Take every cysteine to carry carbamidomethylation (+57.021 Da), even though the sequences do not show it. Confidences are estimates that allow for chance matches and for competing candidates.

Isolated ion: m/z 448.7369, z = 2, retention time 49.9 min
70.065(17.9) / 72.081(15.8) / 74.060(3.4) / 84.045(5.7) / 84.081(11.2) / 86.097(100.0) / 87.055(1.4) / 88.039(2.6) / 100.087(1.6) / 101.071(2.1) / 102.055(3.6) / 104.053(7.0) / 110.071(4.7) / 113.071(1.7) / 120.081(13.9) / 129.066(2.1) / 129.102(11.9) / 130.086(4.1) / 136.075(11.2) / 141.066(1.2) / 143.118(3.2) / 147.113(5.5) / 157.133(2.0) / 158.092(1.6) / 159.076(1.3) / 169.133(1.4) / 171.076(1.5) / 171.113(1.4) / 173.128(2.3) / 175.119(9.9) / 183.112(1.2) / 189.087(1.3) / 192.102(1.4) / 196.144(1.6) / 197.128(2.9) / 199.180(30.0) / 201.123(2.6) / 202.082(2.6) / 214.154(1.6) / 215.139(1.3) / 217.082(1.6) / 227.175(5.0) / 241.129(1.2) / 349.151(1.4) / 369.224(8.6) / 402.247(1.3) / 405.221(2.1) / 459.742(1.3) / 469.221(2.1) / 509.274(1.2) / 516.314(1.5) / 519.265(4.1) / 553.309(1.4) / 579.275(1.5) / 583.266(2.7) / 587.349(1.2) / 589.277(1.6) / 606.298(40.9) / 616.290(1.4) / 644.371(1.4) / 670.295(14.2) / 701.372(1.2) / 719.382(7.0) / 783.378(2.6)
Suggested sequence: LLSNFM[+15.9949]R - 99%
Formula: C39H65N11O11S | Calculated monoisotopic mass: 895.4586 Da | Intensity explained: 62% | Bonds covered: 5 of 6 | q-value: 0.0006 | Residues the ladder does not order: F5-M6
Peaks accounted for:
m/z 86.097: immonium L/I
m/z 87.055: immonium N
m/z 104.053: immonium M
m/z 120.081: immonium F
m/z 158.092: y1-NH3
m/z 173.128: LS-CO internal
m/z 175.119: y1
m/z 183.112: LS-H2O internal
m/z 199.180: a2
m/z 201.123: LS internal
m/z 202.082: SN internal
m/z 227.175: b2
m/z 349.151: SNF internal
m/z 405.221: y3-CH4SO
m/z 469.221: y3
m/z 519.265: y4-CH4SO
m/z 583.266: y4
m/z 606.298: y5-CH4SO
m/z 670.295: y5
m/z 719.382: y6-CH4SO
m/z 783.378: y6

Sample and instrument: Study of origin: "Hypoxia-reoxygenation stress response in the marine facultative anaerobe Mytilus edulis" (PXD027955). The analysed material came from Mytilus edulis. Sample details: material: digestive gland mitochondria; extract: phosphoprotein enrichment; treatment: hypoxia-reoxygenation (10 min anoxia, 15 min reoxygenation). Digestion protease: trypsin. These spectra were measured on Q Exactive.